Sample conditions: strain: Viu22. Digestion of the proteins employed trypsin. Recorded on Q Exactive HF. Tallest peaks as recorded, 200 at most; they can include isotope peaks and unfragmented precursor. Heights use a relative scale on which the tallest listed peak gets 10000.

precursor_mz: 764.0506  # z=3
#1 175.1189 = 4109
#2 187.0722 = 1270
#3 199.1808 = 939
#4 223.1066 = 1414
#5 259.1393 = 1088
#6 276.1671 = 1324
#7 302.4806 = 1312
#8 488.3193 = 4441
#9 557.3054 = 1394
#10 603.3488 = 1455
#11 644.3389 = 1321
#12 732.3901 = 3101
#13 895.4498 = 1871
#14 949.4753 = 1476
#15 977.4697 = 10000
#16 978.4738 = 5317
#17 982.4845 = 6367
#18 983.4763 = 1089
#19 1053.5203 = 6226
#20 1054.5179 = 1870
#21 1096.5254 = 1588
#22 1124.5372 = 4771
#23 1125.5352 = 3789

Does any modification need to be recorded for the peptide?
Modifications to report: none.

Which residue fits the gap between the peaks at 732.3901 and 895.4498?
Here the gap is 163.0597, a match for tyrosine (Y) with its residue mass of 163.0633.

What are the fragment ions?
y1	175.1189
internal AD	187.0722
y2-NH3	259.1393
y2	276.1671
y4	488.3193
b5	557.3054
y5	603.3488
b6	644.3389
y6	732.3901
y7	895.4498
a9	949.4753
b9	977.4697
b9+i	978.4738
y8	982.4845
y9	1053.5203
y9+i	1054.5179
b10	1124.5372
b10+i	1125.5352

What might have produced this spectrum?
1. RADTLSFGEFLASYEDLVTR	confident, 99%

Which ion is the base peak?
m/z 977.4697 is identified as b9, representing the first 9 residues (RADTLSFGE), charge 1+.

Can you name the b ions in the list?
b5, b6, b9 and b10.

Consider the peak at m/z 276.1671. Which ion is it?
The peak at m/z 276.1671 belongs to y2, i.e. the last 2 residues (TR), charge 1+.